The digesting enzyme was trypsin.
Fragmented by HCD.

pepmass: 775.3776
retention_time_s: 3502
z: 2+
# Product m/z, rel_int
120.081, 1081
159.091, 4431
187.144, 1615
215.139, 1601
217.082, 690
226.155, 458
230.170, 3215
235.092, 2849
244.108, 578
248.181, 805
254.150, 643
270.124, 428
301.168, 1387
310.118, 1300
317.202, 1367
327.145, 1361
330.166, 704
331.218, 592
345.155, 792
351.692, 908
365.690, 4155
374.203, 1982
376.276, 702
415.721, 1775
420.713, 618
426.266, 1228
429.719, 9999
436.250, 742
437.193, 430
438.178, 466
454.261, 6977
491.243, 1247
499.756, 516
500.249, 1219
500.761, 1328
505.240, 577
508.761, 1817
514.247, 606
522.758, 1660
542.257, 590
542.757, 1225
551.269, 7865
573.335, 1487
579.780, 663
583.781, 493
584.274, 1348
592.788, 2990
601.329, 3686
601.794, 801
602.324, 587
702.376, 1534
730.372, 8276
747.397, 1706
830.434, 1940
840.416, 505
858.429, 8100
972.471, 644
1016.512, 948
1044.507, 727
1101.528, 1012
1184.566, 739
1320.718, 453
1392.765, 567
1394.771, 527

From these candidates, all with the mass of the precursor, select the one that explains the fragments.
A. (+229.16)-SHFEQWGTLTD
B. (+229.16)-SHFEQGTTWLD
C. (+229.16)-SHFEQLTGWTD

A, peptide (+229.16)-SHFEQWGTLTD. b and y ions with a match: 12 for A, 8 for B and 7 for C.

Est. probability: 0.99
Peaks accounted for: y(2)+ at 235.092, b(1)+ at 317.202, b(2)+ at 454.261, b(3)+ at 601.329, b(4)+ at 730.372, b(5)+ at 858.429, b(5)++ at 429.719, b(6)+ at 1044.507, b(6)++ at 522.758, b(7)+ at 1101.528, b(7)++ at 551.269, b(8)++ at 601.794, y(2)-H2O+ at 217.082, y(3)-H2O+ at 330.166, b(2)-H2O+ at 436.250, b(5)-H2O+ at 840.416, b(5)-H2O++ at 420.713, b(6)-NH3++ at 514.247, b(7)-NH3++ at 542.757, b(8)-H2O+ at 1184.566, b(8)-H2O++ at 592.788, a(2)+ at 426.266, a(3)+ at 573.335, a(4)+ at 702.376, a(5)+ at 830.434, a(6)+ at 1016.512, int TL-CO at 187.144, int TL at 215.139, int WG at 244.108, int WGT-H2O at 327.145, int WGT at 345.155, immonium F at 120.081, immonium W at 159.091, intact tag at 230.170